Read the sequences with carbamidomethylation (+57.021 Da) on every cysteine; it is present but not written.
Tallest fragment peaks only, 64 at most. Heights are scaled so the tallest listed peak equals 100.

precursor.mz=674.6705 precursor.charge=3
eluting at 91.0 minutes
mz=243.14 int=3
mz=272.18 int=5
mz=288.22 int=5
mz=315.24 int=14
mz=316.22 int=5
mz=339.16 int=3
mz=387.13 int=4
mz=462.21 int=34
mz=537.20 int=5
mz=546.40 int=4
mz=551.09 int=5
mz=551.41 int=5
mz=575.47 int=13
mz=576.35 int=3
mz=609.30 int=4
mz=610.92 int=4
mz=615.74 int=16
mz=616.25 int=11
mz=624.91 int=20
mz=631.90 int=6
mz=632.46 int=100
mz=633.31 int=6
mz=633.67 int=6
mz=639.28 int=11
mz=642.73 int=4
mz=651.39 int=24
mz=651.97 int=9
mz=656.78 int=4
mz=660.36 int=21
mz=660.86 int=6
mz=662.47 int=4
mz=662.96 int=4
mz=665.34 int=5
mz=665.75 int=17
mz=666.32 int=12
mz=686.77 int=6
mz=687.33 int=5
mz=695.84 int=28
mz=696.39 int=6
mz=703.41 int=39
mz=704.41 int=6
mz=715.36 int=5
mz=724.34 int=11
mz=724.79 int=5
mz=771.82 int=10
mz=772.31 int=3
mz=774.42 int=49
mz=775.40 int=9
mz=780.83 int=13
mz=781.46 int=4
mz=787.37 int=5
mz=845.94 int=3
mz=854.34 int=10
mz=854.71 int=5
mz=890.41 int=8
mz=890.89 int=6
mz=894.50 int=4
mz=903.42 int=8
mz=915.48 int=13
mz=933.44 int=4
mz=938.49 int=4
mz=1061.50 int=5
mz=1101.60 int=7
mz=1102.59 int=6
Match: EINPHVDQWEAAGIFPAK - 0.99
Mods: none
Monoisotopic mass: 2021.0007 Da
Precursor error: -5.4 ppm
Explained intensity: 69%
Bonds covered: 10 of 17
Protein: Acyl-CoA dehydrogenase (AB1Y20_011597, A0AB34IK87)
Taxon: Prymnesium parvum
Neutral mass: 2020.990 Da
Order not shown by the fragments: E1-I2, N3-D7, P16-K18
Annotated peaks:
243.14: b2
315.24: y3
339.16: b3-H2O
462.21: y4
575.47: y5
576.35: y5 isotope
609.30: y11^2+
615.74: b10-H2O^2+
624.91: b10^2+
632.46: y6
633.31: y6 isotope
651.39: b11-H2O^2+
660.36: b11^2+
695.84: b12^2+
703.41: y7
704.41: y7 isotope
724.34: b13^2+
771.82: b14-H2O^2+
774.42: y8
775.40: y8 isotope
780.83: b14^2+
787.37: b7-H2O
854.34: b15^2+
890.41: y16^2+
903.42: y9
915.48: b8-H2O
933.44: b8

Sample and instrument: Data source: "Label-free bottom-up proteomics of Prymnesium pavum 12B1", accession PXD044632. Species: Prymnesium parvum. Conditions of this sample: strain: 12B1; material: lyophilized cell pellet; extract: tryptic peptides (urea/SDS lysate). The digestion used trypsin. Fragment spectra were generated by CID and measured on Orbitrap Fusion. Low-resolution MS/MS; allow 0.5 m/z on fragment masses.